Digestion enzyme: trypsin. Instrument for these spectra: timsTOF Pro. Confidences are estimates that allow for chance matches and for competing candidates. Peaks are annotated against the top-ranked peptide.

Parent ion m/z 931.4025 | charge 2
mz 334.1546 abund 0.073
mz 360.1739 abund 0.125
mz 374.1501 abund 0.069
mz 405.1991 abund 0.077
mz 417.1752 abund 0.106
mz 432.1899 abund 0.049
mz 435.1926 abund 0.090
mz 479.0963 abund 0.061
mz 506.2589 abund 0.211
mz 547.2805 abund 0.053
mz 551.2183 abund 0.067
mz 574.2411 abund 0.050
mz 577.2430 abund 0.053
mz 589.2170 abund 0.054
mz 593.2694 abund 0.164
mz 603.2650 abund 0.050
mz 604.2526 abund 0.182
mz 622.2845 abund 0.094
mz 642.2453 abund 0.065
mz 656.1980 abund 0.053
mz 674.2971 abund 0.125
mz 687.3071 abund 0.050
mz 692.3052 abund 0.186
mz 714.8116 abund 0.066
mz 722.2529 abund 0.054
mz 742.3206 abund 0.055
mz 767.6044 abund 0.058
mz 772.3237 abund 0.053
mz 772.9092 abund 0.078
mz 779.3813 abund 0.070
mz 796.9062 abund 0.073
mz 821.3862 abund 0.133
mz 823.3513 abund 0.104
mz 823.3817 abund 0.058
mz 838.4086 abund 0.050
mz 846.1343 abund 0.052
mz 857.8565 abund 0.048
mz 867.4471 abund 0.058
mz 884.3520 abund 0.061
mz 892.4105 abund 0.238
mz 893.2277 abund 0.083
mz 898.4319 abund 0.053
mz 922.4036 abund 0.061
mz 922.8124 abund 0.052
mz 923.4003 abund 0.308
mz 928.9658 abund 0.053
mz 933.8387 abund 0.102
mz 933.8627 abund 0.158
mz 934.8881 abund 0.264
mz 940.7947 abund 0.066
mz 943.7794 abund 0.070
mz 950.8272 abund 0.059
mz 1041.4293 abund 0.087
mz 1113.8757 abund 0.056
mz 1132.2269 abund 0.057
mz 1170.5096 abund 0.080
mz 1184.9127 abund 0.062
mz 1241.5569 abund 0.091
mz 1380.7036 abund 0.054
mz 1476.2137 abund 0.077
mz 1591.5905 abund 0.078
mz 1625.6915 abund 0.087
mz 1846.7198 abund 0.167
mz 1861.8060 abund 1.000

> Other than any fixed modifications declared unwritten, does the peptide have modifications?
None to report.

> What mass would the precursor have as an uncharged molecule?
It comes to 1860.790 Da, via (m/z − 1.00728) × 2.

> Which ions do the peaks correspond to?
506.26 (y4), 821.39 (y6 +EW), 892.41 (y7 +A), 1170.51 (y9 +DY), 1241.56 (y10 +A), 857.86 (y14^2+), 435.19 (b4), 692.31 (b6 +WA), 1041.43 (b9 +DYA), 577.24 (y9-NH3^2+), 1625.69 (y13-H2O), 417.18 (b4-H2O), 603.27 (b5-H2O), 674.30 (b6-H2O), 922.40 (prec-H2O^2+), 1861.81 (prec)

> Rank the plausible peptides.
#1 FATDWADYAEWTTER | 0.99